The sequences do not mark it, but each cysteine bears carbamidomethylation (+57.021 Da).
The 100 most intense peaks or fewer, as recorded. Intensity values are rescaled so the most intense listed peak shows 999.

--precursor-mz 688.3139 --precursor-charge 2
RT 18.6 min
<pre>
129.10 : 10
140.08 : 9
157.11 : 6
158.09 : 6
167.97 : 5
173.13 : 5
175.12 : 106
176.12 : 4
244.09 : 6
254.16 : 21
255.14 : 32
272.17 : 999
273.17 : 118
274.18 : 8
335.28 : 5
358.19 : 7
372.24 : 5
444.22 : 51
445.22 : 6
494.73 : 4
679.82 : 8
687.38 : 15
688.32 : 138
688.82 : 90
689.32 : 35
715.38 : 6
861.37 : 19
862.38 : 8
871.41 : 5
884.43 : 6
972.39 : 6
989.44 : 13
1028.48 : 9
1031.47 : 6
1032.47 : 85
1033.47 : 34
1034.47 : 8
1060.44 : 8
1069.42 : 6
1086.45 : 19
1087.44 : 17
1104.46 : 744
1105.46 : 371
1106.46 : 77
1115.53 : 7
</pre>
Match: GGESGSADTARDPR, uncertain
Ions assigned:
  157.11 y1-H2O
  158.09 y1-NH3
  175.12 y1
  176.12 y1 13C
  244.09 b3
  254.16 y2-H2O
  255.14 y2-NH3
  272.17 y2
  273.17 y2 13C
  274.18 y2 13C2
  444.22 internal-DTAR
  445.22 internal-DTAR 13C
  715.38 y6
  884.43 y8-NH3
  972.39 b11-NH3
  989.44 b11
  1028.48 y10-NH3
  1086.45 b12-H2O
  1087.44 b12-H2O 13C
  1104.46 b12
  1105.46 b12 13C
  1106.46 b12 13C2
  1115.53 y11-NH3

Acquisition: Protease used: trypsin. The mass spectrometer used for acquisition was Q Exactive HF.